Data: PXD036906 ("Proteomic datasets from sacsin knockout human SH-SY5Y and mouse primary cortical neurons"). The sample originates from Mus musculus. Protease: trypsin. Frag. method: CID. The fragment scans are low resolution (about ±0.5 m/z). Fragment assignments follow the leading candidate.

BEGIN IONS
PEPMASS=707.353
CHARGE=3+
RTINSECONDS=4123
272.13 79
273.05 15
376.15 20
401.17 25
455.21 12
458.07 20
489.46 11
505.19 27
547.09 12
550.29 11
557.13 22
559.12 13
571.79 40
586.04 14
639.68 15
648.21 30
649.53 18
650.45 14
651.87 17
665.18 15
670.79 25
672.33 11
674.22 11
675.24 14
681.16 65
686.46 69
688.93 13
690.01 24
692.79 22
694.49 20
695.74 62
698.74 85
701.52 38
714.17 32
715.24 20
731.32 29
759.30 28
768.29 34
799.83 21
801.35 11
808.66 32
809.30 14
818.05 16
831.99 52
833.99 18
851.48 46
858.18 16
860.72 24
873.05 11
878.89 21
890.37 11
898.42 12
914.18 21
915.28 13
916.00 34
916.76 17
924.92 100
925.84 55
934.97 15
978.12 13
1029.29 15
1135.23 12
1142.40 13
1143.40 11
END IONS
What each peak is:
272.13,y(2) +PR
401.17,y(3) +E
458.07,y(4) +G
559.12,y(5) +T
674.22,y(6) +D
731.32,y(7) +G
571.79,b(10)++
695.74,b(12)++ +C(cam)S
831.99,b(15)++ +GDT
860.72,b(16)++ +G
924.92,b(17)++ +E
851.48,b(16)-H2O++
916.00,b(17)-H2O++
801.35,b(7) or y(8)-NH3
701.52,prec-H2O+++
Rank 1: (tmt)-AGLGSVSLDLC(cam)SGDTGEPR - 99%
PTMs: a TMT 6/10/11-plex tag on the N-terminus and carbamidomethylation on C11
Molecular formula: C84[13C]4H147N24[15N]O33S
Theoretical neutral mass: 2119.0418 Da
Backbone bonds with an ion: 7 of 18
From protein: eEF1A lysine and N-terminal methyltransferase (Mettl13, Q91YR5)
Location: 263-281
Taxon: Mus musculus
Neutral mass: 2119.037 Da